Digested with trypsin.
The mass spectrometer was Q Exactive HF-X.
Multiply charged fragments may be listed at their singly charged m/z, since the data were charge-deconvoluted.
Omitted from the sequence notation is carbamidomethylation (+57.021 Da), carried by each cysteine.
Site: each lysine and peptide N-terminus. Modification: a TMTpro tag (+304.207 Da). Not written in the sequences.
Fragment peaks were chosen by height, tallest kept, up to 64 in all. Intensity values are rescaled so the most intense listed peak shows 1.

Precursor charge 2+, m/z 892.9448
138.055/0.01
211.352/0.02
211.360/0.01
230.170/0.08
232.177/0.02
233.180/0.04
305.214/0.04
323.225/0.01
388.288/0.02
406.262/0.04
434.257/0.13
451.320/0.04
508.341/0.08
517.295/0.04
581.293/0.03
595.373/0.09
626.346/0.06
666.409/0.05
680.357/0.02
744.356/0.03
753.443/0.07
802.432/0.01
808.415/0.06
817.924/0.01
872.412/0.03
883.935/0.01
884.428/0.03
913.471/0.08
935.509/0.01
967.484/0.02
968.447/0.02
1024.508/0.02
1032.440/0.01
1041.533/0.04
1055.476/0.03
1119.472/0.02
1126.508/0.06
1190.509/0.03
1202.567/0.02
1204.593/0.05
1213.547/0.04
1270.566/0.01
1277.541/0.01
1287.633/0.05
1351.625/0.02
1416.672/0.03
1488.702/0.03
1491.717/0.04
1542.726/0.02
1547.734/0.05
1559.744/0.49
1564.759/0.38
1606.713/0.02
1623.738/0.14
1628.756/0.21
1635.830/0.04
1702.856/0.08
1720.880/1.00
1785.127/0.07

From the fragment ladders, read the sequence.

Charge 2+ and m/z 892.9448 put the neutral mass of the precursor at 1783.875 Da.

Series: y; read from: C-terminus; start: water plus a proton (19.018):
y1 451.320: +432.302 = K(+304.21)
y2 508.341: +57.021 = G
y3 595.373: +87.032 = S
y4 666.409: +71.036 = A
y5 753.443: +87.034 = S
y6 913.471: +160.028 = C(+57.02)
y7 1041.533: +128.062 = Q
y8 1204.593: +163.060 = Y
y9 1351.625: +147.032 = M(+15.99)
MH+ - last y ion: 433.26 = E with the terminal +304.21

b fragments, read from the N-terminus, starting with one proton (1.007):
b1 434.257: +433.250 = E with the terminal +304.21
b2 581.293: +147.036 = M(+15.99)
b3 744.356: +163.063 = Y
b4 872.412: +128.056 = Q
b5 1032.440: +160.028 = C(+57.02)
b6 1119.472: +87.032 = S
b7 1190.509: +71.037 = A
b8 1277.541: +87.032 = S
Subtracting water and the last b ion from MH+: 489.33 = a gap that fits G + K(+304.21) (order open)

The spectrum matches EM(+15.99)YQCSASGK, whose calculated mass is 1783.873 Da.

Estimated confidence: very strong, 99%
Peak annotations:
* 451.320 = y1
* 508.341 = y2
* 595.373 = y3
* 666.409 = y4
* 753.443 = y5
* 913.471 = y6
* 1041.533 = y7
* 1204.593 = y8
* 1351.625 = y9
* 434.257 = b1
* 581.293 = b2
* 744.356 = b3
* 872.412 = b4
* 1032.440 = b5
* 1119.472 = b6
* 1190.509 = b7
* 1277.541 = b8
* 1024.508 = y7-NH3
* 1287.633 = y9-CH4SO
* 517.295 = b2-CH4SO
* 680.357 = b3-CH4SO
* 808.415 = b4-CH4SO
* 968.447 = b5-CH4SO
* 1055.476 = b6-CH4SO
* 1126.508 = b7-CH4SO
* 1213.547 = b8-CH4SO
* 1270.566 = b9-CH4SO
* 406.262 = a1
* 883.935 = parent-H2O²⁺
* 884.428 = parent-NH3²⁺
* 305.214 = whole tag